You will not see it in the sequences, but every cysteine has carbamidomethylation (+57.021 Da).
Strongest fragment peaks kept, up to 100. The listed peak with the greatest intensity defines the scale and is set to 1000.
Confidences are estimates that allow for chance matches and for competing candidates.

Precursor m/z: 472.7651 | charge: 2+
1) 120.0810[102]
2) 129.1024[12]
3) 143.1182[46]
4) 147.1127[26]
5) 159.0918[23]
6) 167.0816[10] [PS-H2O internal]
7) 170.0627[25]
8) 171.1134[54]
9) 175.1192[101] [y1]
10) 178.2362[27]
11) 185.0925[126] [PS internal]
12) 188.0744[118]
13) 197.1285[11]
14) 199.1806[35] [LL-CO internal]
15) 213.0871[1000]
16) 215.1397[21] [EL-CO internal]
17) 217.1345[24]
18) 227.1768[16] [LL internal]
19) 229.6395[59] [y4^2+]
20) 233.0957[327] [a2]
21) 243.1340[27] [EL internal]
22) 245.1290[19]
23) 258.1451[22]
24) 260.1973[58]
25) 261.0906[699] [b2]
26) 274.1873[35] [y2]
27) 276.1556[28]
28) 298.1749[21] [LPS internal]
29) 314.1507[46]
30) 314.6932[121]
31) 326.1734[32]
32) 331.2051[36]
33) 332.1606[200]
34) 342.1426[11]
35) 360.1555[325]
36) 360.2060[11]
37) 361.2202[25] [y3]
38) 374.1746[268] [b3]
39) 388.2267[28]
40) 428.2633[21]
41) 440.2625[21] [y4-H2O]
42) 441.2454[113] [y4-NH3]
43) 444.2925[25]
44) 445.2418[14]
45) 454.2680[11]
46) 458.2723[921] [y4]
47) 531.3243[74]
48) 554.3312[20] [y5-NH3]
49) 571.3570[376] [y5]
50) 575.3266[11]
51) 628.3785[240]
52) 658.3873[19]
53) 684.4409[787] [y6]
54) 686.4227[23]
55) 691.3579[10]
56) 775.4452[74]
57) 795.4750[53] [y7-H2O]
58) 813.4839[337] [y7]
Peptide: MELLPSVR
Confidence: confident
Next best: -
Modifications: none; Mass error: -0.5 ppm; Intensity explained: 60%; Bonds covered: 7 of 7; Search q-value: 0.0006; Precursor neutral mass: 943.516 Da; Order not shown by the fragments: none

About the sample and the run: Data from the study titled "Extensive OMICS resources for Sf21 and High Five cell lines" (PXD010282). Organisms in this study: Spodoptera frugiperda and Trichoplusia ni. Recorded for this sample: strain: High Five; material: cells; extract: tryptic peptides, high pH reversed-phase prefractionated; method: MaxQuant Andromeda peak list, HCD FTMS. Protease used: trypsin. Note that fragments of known charge are reported as if singly charged.